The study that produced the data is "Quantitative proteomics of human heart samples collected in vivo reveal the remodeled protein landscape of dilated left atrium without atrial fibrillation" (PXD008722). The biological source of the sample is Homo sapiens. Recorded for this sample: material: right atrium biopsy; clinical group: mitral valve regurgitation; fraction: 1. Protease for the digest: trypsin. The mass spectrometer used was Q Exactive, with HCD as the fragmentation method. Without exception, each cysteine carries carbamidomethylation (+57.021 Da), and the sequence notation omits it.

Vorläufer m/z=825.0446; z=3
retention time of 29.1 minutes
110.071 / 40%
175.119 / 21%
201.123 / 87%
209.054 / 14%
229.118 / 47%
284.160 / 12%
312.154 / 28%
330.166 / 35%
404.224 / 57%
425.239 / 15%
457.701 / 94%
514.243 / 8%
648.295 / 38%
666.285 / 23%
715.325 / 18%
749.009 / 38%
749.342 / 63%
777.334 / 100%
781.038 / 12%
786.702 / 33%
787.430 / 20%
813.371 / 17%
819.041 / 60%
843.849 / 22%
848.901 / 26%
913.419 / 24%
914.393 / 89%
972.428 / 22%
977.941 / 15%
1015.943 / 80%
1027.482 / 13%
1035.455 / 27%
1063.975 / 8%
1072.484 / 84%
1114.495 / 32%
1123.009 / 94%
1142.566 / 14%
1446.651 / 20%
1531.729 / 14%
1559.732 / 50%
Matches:
#1 DLTLSTRPEEGCSLHEEDTQR	99%
Monoisotopic mass: 2472.1187 Da
Matched intensity: 93%
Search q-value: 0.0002
Species: Homo sapiens
Order taken from the database: T6-R7, P8-E10, G11-S13, T19-Q20
Labelled peaks:
175.119  y1 +R
404.224  y3 +TQ
648.295  y5 +ED
777.334  y6 +E
914.393  y7 +H
457.701  y7++
1027.482  y8 +L
514.243  y8++
666.285  y11++ +GCS
843.849  y14++ +PEE
972.428  y16++ +TR
1015.943  y17++ +S
1072.484  y18++ +L
715.325  y18+++
1123.009  y19++ +T
749.009  y19+++
786.702  y20+++ +L
229.118  b2 +DL
330.166  b3 +T
787.430  b7
1142.566  b10 +PEE
1446.651  b13 +GCS
1559.732  b14 +L
848.901  b15++ +H
913.419  b16++ +E
977.941  b17++ +E
1035.455  b18++ +D
1063.975  y18-NH3++
312.154  b3-H2O
425.239  b4-H2O
201.123  a2
819.041  parent-H2O+++
110.071  immonium H
749.342  y19+++ 13C